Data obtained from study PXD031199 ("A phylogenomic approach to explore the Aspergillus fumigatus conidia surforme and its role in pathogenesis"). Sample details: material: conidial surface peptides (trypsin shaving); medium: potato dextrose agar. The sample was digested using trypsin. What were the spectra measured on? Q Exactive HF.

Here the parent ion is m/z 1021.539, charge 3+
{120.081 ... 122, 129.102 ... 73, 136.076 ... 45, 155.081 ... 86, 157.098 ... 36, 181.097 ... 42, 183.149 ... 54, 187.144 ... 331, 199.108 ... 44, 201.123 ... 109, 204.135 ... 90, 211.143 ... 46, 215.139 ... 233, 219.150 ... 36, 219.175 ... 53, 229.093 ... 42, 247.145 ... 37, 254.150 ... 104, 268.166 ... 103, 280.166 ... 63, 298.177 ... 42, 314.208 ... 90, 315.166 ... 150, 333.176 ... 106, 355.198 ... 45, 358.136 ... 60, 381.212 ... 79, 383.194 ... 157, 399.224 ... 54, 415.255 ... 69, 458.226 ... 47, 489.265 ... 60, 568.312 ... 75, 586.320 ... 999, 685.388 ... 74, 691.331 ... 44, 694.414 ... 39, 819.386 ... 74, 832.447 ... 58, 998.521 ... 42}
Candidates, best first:
  TIVTPTVTYEQPLGLFINNEFVPGVEGK	90%
Elemental formula: C142H220N32O43 | Calculated monoisotopic mass: 3061.6012 Da | Share of listed intensity explained: 90% | Backbone bonds with an ion: 8 of 27 | Peptide ends: one end was not made by the enzyme | Residues whose order the peaks leave open: T1-I2, P5-F21, G24-V25, G27-K28
Assignments:
586.320 y(6)
187.144 a(2)
215.139 b(2)
383.194 int(PGVE)
315.166 y(3)-H2O
120.081 imm(F)
201.123 int(VT)
333.176 y(3)
254.150 int(VPG)
268.166 int(PLG)
204.135 y(2)
314.208 b(3)
155.081 int(PG)
568.312 y(6)-H2O
685.388 y(7)
129.102 y(1)-H2O
415.255 b(4)
280.166 int(VTP-H2O)
358.136 int(NNE)
489.265 y(5)
399.224 int(VTPT)
183.149 int(PL-CO)
211.143 int(PL)
136.076 imm(Y)
199.108 int(TP)
691.331 int(PTVTYE)
229.093 int(NN)
181.097 int(TP-H2O)
298.177 int(VTP)
694.414 b(7)-H2O
247.145 int(FV)
157.098 int(GV)
219.150 int(FV-CO)